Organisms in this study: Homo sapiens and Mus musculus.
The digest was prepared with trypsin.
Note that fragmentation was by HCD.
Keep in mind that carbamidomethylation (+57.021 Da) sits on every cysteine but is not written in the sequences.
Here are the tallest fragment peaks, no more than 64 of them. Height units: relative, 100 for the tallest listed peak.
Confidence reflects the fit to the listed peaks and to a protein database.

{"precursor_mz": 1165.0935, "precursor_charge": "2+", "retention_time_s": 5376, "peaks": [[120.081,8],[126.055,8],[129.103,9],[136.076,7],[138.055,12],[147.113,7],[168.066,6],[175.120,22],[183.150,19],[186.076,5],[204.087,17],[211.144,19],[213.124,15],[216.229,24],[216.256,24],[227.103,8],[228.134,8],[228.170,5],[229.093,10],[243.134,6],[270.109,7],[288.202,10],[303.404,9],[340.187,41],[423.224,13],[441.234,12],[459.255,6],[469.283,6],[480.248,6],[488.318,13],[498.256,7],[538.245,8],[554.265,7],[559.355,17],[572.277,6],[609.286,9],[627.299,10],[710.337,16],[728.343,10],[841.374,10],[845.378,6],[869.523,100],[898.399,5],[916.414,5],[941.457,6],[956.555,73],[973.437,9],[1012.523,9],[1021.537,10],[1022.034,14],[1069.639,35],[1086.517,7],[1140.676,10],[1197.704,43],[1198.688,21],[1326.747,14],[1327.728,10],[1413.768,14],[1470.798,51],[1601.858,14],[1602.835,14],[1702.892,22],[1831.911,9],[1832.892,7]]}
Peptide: ASEPLETMGSEGALSPGGVASLLR
Conf.: secure, 99%
Modifications: none | Chemical formula: C98H165N27O36S | Mass error: +4.0 ppm | Bond coverage: 16 of 23 | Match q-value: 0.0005 | Taxon: Mus musculus | Observed mass: 2328.172 Da
Annotated peaks: 869.523 = y9, 956.555 = y10, 1470.798 = y16, 1197.704 = y13, 340.187 = int EPL, 1069.639 = y11, 1702.892 = y18, 175.120 = y1, 211.144 = int PL, 183.150 = int PL-CO, 559.355 = y5, 710.337 = b7-H2O, 1413.768 = y15, 1326.747 = y14, 1022.034 = y21²⁺ iso1, 1601.858 = y17, 488.318 = y4, 441.234 = int PLET, 728.343 = b7, 841.374 = b8-H2O, 1140.676 = y12, 627.299 = b6, 288.202 = y2, 1021.537 = y21²⁺, 1012.523 = y21-H2O²⁺, 1831.911 = y19, 609.286 = b6-H2O, 228.134 = int GVA, 227.103 = int EP, 498.256 = b5, 270.109 = b3-H2O, 572.277 = int PLETM, 480.248 = b5-H2O, 243.134 = int LE, 916.414 = b9, 898.399 = b9-H2O